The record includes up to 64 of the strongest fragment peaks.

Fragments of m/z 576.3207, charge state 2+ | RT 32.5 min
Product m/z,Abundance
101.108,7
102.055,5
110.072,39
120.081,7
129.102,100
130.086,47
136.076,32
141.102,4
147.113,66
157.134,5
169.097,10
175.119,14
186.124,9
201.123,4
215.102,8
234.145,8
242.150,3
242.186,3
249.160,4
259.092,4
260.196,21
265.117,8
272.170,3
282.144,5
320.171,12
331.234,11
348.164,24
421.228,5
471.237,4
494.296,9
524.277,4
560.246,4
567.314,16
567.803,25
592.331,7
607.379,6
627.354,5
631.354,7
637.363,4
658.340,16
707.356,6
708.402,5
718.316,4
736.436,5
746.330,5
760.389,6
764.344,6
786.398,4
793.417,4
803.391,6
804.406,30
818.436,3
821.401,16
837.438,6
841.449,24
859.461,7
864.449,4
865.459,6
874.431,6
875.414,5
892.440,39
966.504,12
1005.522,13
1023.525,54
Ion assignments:
147.113 → y1 +K
260.196 → y2 +I
331.234 → y3 +A
494.296 → y4 +Y
607.379 → y5 +L
865.459 → y7 +EE
966.504 → y8 +T
1023.525 → y9 +G
186.124 → b2 +KG
658.340 → b6
821.401 → b7 +Y
892.440 → b8 +A
1005.522 → b9 +I
129.102 → y1-H2O
130.086 → y1-NH3
242.186 → y2-H2O
169.097 → b2-NH3
803.391 → b7-H2O
874.431 → b8-H2O
875.414 → b8-NH3
101.108 → a1
864.449 → a8
567.314 → p-H2O++
567.803 → p-NH3++
259.092 → internal-EE
102.055 → imm. E
136.076 → imm. Y
First choice: KGTEELYAIK - 99%
Molecular formula: C52H86N12O17
Share of listed intensity explained: 64%
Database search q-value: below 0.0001
Neutral mass: 1150.627 Da

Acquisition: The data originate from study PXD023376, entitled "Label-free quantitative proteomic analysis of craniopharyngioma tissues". The sample was prepared from Homo sapiens. Sample details: material: tumor tissue; clinical group: adamantinomatous craniopharyngioma. Digestion enzyme: trypsin. Spectra were recorded on Q Exactive Plus using HCD fragmentation.